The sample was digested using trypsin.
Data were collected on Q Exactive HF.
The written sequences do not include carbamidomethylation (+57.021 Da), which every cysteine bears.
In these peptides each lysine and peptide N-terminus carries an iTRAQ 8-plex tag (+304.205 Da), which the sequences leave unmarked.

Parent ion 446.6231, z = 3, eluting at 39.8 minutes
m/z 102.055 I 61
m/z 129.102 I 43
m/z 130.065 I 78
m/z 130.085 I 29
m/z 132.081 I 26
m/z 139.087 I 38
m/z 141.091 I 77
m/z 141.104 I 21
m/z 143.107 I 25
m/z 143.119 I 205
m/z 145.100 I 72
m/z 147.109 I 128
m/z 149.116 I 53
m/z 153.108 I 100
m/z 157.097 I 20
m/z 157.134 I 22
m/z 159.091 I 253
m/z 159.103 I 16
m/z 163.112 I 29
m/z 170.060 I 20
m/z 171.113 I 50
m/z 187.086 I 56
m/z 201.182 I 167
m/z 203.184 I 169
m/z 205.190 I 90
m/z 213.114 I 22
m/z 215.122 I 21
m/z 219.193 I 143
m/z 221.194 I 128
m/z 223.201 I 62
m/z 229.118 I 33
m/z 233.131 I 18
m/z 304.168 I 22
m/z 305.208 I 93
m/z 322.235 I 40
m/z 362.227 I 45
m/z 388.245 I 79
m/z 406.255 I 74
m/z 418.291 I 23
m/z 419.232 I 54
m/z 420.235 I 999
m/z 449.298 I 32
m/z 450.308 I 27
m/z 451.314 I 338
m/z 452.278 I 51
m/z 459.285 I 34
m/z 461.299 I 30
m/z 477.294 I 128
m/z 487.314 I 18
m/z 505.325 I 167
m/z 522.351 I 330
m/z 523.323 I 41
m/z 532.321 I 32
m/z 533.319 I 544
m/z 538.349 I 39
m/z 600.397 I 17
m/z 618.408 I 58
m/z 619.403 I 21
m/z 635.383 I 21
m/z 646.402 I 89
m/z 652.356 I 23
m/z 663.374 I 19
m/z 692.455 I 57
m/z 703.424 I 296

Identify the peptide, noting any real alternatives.
DLIGIAK (confidence 98%)

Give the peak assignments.
internal IG at 171.11 | tag ion at 305.21 | b1 at 420.24 | y1 at 451.31 | a2 at 505.33 | y2 at 522.35 | b2 at 533.32 | a3 at 618.41 | b3 at 646.40 | y4 at 692.46 | b4 at 703.42